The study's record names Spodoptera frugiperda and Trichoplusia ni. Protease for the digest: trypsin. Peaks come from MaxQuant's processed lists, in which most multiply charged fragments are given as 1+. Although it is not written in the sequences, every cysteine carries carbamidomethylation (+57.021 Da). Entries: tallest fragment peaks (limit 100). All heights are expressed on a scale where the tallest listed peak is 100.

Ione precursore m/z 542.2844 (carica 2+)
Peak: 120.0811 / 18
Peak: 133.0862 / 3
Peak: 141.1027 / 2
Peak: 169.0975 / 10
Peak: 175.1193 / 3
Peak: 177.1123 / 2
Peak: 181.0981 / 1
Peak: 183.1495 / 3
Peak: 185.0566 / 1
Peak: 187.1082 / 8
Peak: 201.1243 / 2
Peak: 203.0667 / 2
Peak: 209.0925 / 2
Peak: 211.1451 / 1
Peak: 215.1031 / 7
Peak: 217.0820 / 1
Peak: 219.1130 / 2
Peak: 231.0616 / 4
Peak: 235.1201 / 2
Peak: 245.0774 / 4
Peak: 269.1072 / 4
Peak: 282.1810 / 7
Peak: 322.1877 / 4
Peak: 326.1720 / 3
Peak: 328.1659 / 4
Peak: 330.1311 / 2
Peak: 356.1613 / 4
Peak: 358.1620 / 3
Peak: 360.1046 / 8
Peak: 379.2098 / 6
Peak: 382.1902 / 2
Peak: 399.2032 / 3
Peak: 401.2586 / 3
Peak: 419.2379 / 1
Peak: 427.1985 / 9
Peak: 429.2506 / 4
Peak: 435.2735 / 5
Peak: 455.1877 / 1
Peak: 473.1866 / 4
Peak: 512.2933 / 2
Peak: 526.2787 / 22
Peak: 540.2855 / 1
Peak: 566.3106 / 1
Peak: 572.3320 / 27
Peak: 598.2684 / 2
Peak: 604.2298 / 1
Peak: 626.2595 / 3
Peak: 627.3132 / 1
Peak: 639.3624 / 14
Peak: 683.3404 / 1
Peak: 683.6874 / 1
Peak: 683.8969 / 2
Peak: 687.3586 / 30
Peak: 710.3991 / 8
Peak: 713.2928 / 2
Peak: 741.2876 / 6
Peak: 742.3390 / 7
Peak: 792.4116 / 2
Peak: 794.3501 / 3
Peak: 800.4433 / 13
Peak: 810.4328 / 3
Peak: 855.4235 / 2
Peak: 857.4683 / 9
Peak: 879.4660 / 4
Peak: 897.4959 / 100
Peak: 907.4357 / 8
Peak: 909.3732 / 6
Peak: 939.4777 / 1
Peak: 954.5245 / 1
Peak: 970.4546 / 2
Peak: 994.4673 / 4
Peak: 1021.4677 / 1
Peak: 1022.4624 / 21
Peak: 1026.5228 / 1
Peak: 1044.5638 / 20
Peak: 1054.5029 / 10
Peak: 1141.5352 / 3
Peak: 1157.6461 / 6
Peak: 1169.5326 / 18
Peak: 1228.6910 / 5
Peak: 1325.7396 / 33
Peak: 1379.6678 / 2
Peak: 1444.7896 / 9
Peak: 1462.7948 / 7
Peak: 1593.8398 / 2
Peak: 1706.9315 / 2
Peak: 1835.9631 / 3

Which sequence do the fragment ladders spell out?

The 2+ precursor at m/z 542.2844 corresponds to a neutral mass of 1082.554 Da.

y ladder, starting at 19.018 for water plus a proton, read from the C-terminus:
y1 175.1193: +156.1015 = R
y2 322.1877: +147.0684 = F
y3 379.2098: +57.0221 = G
y4 526.2787: +147.0689 = F
y5 639.3624: +113.0837 = L/I
y6 710.3991: +71.0367 = A
y7 857.4683: +147.0692 = F
y8 954.5245: +97.0562 = P
Between the last y ion and the whole peptide (MH+): 129.04 = E

This spectrum was matched to EPFAIFGFR, which has a computed mass of 1082.555 Da. The ladders do not distinguish L from I.

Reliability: confident
Ion assignments: y1 +R = 175.1193, y2 +F = 322.1877, y3 +G = 379.2098, y4 +F = 526.2787, y5 +I = 639.3624, y6 +A = 710.3991, y7 +F = 857.4683, y8 +P = 954.5245, b2-H2O = 209.0925, b3-H2O = 356.1613, b4-H2O = 427.1985, b5-H2O = 540.2855, internal PFAI = 429.2506, imm. F = 120.0811